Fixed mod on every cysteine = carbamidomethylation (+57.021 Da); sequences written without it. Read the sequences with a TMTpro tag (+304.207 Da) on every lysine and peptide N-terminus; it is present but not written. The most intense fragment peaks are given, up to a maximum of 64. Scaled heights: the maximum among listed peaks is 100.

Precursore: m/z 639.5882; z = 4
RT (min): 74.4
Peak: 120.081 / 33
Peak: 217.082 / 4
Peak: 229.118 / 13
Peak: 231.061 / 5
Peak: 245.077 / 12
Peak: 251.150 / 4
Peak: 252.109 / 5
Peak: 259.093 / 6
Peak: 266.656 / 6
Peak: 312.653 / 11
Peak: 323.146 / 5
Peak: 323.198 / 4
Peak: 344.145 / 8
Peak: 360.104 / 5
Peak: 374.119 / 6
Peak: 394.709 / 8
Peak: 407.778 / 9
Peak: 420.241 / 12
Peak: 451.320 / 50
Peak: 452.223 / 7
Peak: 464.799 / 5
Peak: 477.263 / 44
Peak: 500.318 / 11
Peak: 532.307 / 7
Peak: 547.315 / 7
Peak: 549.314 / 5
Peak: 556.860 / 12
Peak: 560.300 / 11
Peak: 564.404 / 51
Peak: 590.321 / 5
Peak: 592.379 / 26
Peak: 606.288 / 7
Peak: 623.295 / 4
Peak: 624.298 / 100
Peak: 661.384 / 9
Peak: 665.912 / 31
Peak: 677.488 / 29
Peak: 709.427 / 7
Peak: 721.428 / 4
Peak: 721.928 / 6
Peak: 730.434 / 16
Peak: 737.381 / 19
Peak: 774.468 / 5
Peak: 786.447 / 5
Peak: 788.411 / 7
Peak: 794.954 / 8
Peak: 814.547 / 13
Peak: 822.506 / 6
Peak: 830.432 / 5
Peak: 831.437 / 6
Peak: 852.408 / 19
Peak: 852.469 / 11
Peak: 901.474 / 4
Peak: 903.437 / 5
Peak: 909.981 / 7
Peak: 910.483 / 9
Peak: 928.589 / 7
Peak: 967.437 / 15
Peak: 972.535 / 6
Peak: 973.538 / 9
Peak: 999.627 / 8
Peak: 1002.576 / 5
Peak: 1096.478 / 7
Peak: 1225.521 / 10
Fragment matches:
- y1 +K, 451.320
- y2 +I, 564.404
- y3 +L, 677.488
- y4 +H, 814.547
- y4++, 407.778
- y5 +N, 928.589
- y5++, 464.799
- y6 +A, 999.627
- y6++, 500.318
- y7++ +L, 556.860
- y8++ +A, 592.379
- y9++ +F, 665.912
- y10++ +E, 730.434
- y11++ +E, 794.954
- y12++ +D, 852.469
- y13++ +D, 909.981
- b1 +D, 420.241
- b2 +G, 477.263
- b3 +M[Oxidation], 624.298
- b4 +L, 737.381
- b5 +D, 852.408
- b6 +D, 967.437
- b7 +E, 1096.478
- b8 +E, 1225.521
- y10-H2O++, 721.428
- y11-NH3++, 786.447
- y13-NH3++, 901.474
- b3-CH4SO, 560.300
- b3-H2O, 606.288
- b5-CH4SO, 788.411
- b6-CH4SO, 903.437
- DE-CO internal, 217.082
- LD internal, 229.118
- DD internal, 231.061
- DE internal, 245.077
- HL internal, 251.150
- NH internal, 252.109
- EE internal, 259.093
- ANH internal, 323.146
- LDD internal, 344.145
- DDE internal, 360.104
- DEE internal, 374.119
- imm F, 120.081
- y10-H2O++ M+1, 721.928
- y13++ M+1, 910.483
Call: DGM[Oxidation]LDDEEFALANHLIK [0.99]
PTMs: oxidation on M3
Molecular formula: C100[13C]14H181N23[15N]4O36S
Calculated mass: 2554.3234 Da
Explained intensity: 85%
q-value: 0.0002
From protein: EH domain-containing protein 3 (Ehd3, Q9QXY6)
Organism: Mus musculus
Precursor neutral mass: 2554.324 Da
Stretches of unproven order: none

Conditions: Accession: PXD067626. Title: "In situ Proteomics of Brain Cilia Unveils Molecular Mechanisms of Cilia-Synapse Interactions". Organism: Mus musculus. The sample: extract: streptavidin-enriched biotinylated proteins; fraction: fraction 5. Proteolytic enzyme: trypsin. Fragment ions were generated by HCD.